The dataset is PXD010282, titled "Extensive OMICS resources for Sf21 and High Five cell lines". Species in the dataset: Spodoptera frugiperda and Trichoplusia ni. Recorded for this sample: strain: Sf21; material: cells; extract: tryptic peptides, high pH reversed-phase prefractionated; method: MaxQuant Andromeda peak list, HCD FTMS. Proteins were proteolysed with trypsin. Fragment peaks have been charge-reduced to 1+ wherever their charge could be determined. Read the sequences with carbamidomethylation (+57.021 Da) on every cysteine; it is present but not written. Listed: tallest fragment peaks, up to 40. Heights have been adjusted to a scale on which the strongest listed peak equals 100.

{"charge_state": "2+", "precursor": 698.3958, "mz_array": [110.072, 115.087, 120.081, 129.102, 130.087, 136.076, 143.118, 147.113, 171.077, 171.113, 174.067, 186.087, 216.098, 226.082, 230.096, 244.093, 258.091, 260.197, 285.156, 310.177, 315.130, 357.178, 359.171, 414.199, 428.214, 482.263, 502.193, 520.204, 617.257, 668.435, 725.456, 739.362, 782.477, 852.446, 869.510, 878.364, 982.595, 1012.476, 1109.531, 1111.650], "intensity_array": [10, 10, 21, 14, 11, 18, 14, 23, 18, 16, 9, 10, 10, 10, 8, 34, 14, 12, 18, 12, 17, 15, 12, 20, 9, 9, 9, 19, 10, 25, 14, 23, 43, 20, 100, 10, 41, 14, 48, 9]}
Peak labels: {"129.102": "y1-H2O", "130.087": "y1-NH3", "143.118": "a2", "147.113": "y1", "171.113": "b2", "186.087": "internal-AN", "216.098": "internal-NE-CO", "226.082": "internal-NE-H2O", "244.093": "internal-NE", "260.197": "y2", "285.156": "b3", "315.130": "internal-ANE", "357.178": "internal-NEL", "414.199": "b4", "428.214": "internal-ANEL", "668.435": "y6", "725.456": "y7", "782.477": "y8", "869.510": "y9", "982.595": "y10"}
Rank 1: VANELSGGPPTIIK [very strong, 99%]
Elemental formula: C62H106N16O20
Calculated mass: 1394.7769 Da
Precursor error: +0.1 ppm
Backbone bonds with an ion: 9 of 13
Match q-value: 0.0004
Organism: Spodoptera frugiperda
Observed mass: 1394.777 Da
Stretches of unproven order: V1-A2, P9-I12